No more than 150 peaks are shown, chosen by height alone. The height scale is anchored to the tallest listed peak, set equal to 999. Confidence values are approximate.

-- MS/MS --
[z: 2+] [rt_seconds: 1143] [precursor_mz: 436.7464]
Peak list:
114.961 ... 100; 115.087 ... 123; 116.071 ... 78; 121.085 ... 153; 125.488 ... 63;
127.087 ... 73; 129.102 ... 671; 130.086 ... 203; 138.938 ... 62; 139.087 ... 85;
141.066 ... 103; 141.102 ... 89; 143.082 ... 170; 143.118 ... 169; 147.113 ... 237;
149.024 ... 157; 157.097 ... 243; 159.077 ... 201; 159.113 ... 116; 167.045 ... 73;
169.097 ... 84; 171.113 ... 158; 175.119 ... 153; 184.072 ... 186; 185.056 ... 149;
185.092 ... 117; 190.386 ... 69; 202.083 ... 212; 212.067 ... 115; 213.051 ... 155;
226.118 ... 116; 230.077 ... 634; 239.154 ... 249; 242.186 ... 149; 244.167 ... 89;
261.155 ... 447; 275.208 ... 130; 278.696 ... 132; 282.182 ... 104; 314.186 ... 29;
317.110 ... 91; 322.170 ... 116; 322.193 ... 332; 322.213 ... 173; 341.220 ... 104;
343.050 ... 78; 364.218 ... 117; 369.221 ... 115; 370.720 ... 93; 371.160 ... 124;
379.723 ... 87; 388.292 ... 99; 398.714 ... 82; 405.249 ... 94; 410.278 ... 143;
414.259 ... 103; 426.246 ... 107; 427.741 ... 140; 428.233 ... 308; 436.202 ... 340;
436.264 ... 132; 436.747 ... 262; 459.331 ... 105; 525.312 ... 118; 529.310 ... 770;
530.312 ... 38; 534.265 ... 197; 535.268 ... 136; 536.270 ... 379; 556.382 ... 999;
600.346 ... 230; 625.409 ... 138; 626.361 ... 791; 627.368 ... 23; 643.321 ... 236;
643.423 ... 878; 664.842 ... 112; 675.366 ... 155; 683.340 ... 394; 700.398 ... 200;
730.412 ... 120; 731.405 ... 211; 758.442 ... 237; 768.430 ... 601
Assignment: NDSPALKK - 99%
Mods: none; Elemental formula: C37H65N11O13; Monoisotopic mass: 871.4763 Da; Backbone bonds with an ion: 7 of 7; Precursor neutral mass: 871.478 Da; Order taken from the database: none
Peak identities:
147.11: y1 +K
275.21: y2 +K
388.29: y3 +L
459.33: y4 +A
556.38: y5 +P
278.70: y5^2
643.42: y6 +S
322.21: y6^2
758.44: y7 +D
379.72: y7^2
230.08: b2 +ND
317.11: b3 +S
129.10: y1-H2O
130.09: y1-NH3
625.41: y6-H2O
370.72: y7-H2O^2
212.07: b2-H2O
213.05: b2-NH3
202.08: a2
427.74: parent-H2O^2
428.23: parent-NH3^2
436.75: parent^2
282.18: PAL internal
371.16: DSPA internal
410.28: PALK internal

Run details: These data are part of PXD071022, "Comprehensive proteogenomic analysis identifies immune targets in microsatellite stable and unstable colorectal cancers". The sample comes from Homo sapiens. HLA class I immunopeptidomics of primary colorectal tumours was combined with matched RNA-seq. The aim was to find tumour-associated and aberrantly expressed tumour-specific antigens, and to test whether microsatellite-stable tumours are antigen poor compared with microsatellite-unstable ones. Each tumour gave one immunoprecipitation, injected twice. Peptides analyzed as is, no protease digest. Instrument = Orbitrap Ascend.